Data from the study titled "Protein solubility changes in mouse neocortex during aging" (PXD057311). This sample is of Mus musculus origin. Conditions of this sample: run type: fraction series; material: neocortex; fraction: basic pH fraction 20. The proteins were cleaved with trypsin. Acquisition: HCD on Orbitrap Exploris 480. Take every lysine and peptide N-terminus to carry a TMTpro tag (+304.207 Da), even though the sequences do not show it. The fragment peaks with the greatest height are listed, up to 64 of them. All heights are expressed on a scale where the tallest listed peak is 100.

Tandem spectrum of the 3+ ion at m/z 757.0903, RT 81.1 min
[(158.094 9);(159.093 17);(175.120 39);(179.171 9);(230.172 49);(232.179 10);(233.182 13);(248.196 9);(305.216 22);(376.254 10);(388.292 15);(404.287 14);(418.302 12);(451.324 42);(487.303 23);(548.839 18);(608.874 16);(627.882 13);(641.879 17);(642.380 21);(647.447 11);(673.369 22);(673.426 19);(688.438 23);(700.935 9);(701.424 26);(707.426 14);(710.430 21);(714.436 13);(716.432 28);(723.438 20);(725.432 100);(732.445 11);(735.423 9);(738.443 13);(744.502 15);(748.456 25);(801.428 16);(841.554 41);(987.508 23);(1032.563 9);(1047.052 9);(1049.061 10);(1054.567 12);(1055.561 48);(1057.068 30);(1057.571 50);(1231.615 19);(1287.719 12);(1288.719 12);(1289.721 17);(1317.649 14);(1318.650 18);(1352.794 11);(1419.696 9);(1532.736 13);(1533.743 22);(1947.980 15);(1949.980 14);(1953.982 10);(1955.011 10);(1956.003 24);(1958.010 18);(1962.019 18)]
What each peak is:
| m/z | ion |
|---|---|
| 175.12 | y1 |
| 487.30 | y4 |
| 673.37 | y6 |
| 801.43 | y7 |
| 987.51 | y8 |
| 1317.65 | y11 |
| 1532.74 | y13 |
| 548.84 | b5^2+ |
| 641.88 | b6^2+ |
| 158.09 | y1-NH3 |
| 159.09 | imm. W |
| 305.22 | cleaved tag |
| 642.38 | b6^2+ M+1 |
| 1318.65 | y11 M+1 |
| 1533.74 | y13 M+1 |
Leading candidate: KNTSGWWQGELQAR, firm
Modifications: only the fixed ones
Molecular formula: C89[13C]14H159N25[15N]4O28
Precursor mass error: +10.1 ppm
Explained intensity: 23%
Observed mass: 2268.249 Da